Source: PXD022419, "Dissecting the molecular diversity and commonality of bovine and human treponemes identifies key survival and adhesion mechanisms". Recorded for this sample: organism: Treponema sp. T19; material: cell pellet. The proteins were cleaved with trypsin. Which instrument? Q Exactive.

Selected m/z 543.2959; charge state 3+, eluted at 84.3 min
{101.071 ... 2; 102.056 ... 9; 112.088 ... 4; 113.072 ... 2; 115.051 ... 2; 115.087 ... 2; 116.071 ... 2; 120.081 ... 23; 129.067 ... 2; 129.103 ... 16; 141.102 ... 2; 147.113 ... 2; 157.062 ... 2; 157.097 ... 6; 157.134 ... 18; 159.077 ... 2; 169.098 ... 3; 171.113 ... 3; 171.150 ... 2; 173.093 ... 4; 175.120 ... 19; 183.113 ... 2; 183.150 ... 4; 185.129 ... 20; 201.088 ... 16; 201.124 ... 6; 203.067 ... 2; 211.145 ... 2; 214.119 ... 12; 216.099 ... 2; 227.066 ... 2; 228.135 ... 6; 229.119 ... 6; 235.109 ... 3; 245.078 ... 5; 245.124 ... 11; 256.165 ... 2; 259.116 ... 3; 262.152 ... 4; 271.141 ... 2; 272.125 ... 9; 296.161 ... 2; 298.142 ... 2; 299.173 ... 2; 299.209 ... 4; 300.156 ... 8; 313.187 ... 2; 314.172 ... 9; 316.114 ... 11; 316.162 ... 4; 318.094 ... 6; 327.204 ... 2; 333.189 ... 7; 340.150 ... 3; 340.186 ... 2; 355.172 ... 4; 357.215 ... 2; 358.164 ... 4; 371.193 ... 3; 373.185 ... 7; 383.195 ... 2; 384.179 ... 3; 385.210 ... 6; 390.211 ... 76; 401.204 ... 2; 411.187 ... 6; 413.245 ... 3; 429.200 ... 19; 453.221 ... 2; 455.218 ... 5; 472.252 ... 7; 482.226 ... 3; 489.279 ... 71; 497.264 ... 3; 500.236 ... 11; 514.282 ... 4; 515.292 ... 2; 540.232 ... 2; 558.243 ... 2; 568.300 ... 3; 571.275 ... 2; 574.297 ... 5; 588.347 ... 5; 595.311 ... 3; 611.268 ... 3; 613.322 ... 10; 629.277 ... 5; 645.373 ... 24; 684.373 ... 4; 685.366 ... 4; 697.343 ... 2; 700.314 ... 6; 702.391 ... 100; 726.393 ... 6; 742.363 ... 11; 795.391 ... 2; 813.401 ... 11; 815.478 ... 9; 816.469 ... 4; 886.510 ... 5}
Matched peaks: y1 +R at 175.120, y2 +S at 262.152, y3 +A at 333.189, y4 +G at 390.211, y5 +V at 489.279, y6 +V at 588.347, y7 +G at 645.373, y8 +G at 702.391, y9 +L at 815.478, y10 +A at 886.510, b2 +LA at 185.129, b3 +E at 314.172, b4 +D at 429.200, b6 +LA at 613.322, b7 +Q(+0.98) at 742.363, b8 +A at 813.401, y2-NH3 at 245.124, y3-NH3 at 316.162, y4-NH3 at 373.185, y5-NH3 at 472.252, y8-NH3 at 685.366, b3-H2O at 296.161, b4-H2O at 411.187, b6-H2O at 595.311, b8-H2O at 795.391, a2 at 157.134, a4 at 401.204, int. GA-CO at 101.071, int. GG at 115.051, int. GA at 129.067, int. GV-CO at 129.103, int. GV at 157.097, int. AS at 159.077, int. LG at 171.113, int. AE-CO at 173.093, int. AE at 201.088, int. DL-CO at 201.124, int. GGV at 214.119, int. GAS at 216.099, int. ED-H2O at 227.066, int. LGG at 228.135, int. DL at 229.119, int. ED at 245.078, int. GVV at 256.165, int. AQ(+0.98)A at 272.125, int. ALGG at 299.173, int. DLA at 300.156, int. GGVV at 313.187, int. AED at 316.114, int. LGGV at 327.204, int. EDL-H2O at 340.150, int. EDL at 358.164, int. Q(+0.98)ALG at 371.193, int. LAQ(+0.98)A at 385.210, Imm-E at 102.056, Imm-R-NH3 at 112.088
Candidates, best first: {"LAEDLAQ(+0.98)ALGGVVGASR": "98%"}
Modified residues: deamidation on Q7
Theoretical neutral mass: 1626.8577 Da
Share of listed intensity explained: 79%
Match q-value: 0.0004
From protein: Electron transfer flavoprotein subunit alpha (HMPREF9195_00090, A0AA87NNY1)
Observed mass: 1626.866 Da
Residues whose order the peaks leave open: L1-A2, L5-A6